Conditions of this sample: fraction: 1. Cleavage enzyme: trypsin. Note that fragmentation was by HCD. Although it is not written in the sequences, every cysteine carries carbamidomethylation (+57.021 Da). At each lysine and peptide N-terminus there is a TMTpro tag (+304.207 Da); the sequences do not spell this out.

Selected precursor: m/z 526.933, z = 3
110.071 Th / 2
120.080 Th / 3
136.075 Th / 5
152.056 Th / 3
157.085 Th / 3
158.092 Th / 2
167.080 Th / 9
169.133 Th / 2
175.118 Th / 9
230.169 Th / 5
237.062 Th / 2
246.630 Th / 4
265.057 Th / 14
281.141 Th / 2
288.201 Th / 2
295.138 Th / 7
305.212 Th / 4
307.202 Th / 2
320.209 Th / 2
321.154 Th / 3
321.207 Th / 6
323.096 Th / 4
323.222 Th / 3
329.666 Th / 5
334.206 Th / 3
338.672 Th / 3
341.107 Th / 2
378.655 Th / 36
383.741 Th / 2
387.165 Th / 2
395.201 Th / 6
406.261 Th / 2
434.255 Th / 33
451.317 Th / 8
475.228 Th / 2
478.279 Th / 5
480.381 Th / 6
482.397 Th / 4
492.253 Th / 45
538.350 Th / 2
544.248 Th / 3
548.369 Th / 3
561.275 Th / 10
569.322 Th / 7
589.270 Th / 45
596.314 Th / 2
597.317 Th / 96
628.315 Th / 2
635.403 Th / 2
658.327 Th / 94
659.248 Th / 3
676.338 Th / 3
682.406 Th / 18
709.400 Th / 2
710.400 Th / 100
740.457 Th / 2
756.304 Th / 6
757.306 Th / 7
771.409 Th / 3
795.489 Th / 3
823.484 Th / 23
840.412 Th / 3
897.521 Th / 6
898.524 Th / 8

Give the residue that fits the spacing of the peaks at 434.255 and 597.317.
The peaks are 163.062 apart, matching tyrosine (Y) with residue mass 163.063.

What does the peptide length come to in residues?
10 residues.

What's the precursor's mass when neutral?
1577.777 Da = 3 × (m/z − 1.00728).

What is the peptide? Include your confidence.
#1 EYIIPS(ph)PGYR (prob. 99%)

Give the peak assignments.
175.118 -> y1, 395.201 -> y3, 492.253 -> y4, 246.630 -> y4++, 659.248 -> y5, 756.304 -> y6, 378.655 -> y6++, 434.255 -> b1, 597.317 -> b2, 710.400 -> b3, 823.484 -> b4, 158.092 -> y1-NH3, 321.154 -> y2-NH3, 475.228 -> y4-NH3, 561.275 -> y5-H3PO4, 281.141 -> y5-H3PO4++, 658.327 -> y6-H3PO4, 329.666 -> y6-H3PO4++, 771.409 -> y7-H3PO4, 406.261 -> a1, 569.322 -> a2, 682.406 -> a3, 795.489 -> a4, 237.062 -> int PS(ph)-CO, 265.057 -> int PS(ph), 136.075 -> imm Y, 305.212 -> cleaved tag

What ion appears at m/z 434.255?
m/z 434.255 = b1; the first residue (E), charge 1+.

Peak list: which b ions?
b1, b2, b3 and b4.

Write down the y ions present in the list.
y1, y3, y4, y5 and y6.